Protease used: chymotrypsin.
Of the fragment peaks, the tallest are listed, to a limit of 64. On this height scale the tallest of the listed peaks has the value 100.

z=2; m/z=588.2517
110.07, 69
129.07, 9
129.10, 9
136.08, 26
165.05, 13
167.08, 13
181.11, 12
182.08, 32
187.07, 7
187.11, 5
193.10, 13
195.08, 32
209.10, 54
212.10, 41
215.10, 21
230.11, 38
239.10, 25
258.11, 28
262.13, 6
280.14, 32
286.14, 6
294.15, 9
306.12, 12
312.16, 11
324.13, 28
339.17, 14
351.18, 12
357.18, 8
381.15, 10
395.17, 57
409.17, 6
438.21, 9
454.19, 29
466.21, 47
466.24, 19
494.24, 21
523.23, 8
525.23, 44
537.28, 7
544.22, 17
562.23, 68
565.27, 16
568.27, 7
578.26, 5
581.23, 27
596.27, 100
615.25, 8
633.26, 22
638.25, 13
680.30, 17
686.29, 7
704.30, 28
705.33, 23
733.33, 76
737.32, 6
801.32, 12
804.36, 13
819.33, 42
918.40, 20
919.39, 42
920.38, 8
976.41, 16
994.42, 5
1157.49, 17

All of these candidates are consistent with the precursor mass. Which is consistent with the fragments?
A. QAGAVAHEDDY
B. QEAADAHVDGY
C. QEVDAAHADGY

Answer: C (QEVDAAHADGY). Matched b and y ions stand at 4 for A, 5 for B and 10 for C.

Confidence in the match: very high, 99%
Identified fragments: 110.07 -> imm. H, 136.08 -> imm. Y, 181.11 -> internal AH-CO, 182.08 -> y1, 187.07 -> internal DA, 187.11 -> internal VD-CO, 209.10 -> internal AH, 215.10 -> internal VD, 230.11 -> a2, 239.10 -> y2, 258.11 -> b2, 280.14 -> internal AAH, 286.14 -> internal VDA, 324.13 -> internal HAD, 339.17 -> b3-H2O, 351.18 -> internal AAHA, 357.18 -> b3, 381.15 -> internal HADG, 395.17 -> internal DAAH, 454.19 -> b4-H2O, 525.23 -> b5-H2O, 544.22 -> y5-H2O, 562.23 -> y5, 596.27 -> b6-H2O, 615.25 -> y6-H2O, 633.26 -> y6, 686.29 -> y7-H2O, 704.30 -> y7, 733.33 -> b7-H2O, 801.32 -> y8-H2O, 804.36 -> b8-H2O, 819.33 -> y8, 918.40 -> y9, 919.39 -> b9-H2O, 920.38 -> b9-NH3, 976.41 -> b10-H2O, 994.42 -> b10